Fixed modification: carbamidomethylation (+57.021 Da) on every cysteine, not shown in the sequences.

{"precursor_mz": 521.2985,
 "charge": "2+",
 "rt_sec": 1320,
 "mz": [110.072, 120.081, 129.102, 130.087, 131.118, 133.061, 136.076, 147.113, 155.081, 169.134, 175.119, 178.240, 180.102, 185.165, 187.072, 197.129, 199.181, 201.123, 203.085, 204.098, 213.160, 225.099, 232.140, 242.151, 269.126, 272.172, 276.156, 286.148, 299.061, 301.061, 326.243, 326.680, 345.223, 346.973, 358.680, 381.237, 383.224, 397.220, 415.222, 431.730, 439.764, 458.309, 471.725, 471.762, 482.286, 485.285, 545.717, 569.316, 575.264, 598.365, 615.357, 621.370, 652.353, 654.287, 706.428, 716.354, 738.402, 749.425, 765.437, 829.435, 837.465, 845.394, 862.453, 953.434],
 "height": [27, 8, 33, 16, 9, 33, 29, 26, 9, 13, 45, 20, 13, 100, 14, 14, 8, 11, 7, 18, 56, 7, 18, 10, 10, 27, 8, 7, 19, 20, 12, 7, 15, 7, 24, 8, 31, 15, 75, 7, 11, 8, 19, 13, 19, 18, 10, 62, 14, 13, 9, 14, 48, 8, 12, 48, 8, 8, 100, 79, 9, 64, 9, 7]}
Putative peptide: VILM(+15.99)SHLGR
Est. probability: 0.99
Elemental formula: C45H80N14O12S
Calculated monoisotopic mass: 1040.5801 Da
Precursor mass error: +2.3 ppm
Intensity explained: 56%
Cleavages seen: 8 of 8
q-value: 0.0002
Observed mass: 1040.582 Da
Order not fixed by the main ion series: none
Explained peaks: 110.07 imm. H, 175.12 y1, 185.17 a2, 213.16 b2, 225.10 internal SH, 232.14 y2, 276.16 y5-H2O++, 326.24 b3, 326.68 y6-CH4SO++, 345.22 y3, 358.68 y6++, 383.22 y7-CH4SO++, 415.22 y7++, 439.76 y8-CH4SO++, 471.76 y8++, 482.29 y4, 569.32 y5, 652.35 y6-CH4SO, 716.35 y6, 765.44 y7-CH4SO, 829.44 y7

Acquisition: The sample material stems from Moorella thermoacetica ATCC 39073. Experimental condition: strain: ATCC 39073. Proteolytic enzyme: trypsin. Setup: Orbitrap Fusion Lumos, HCD.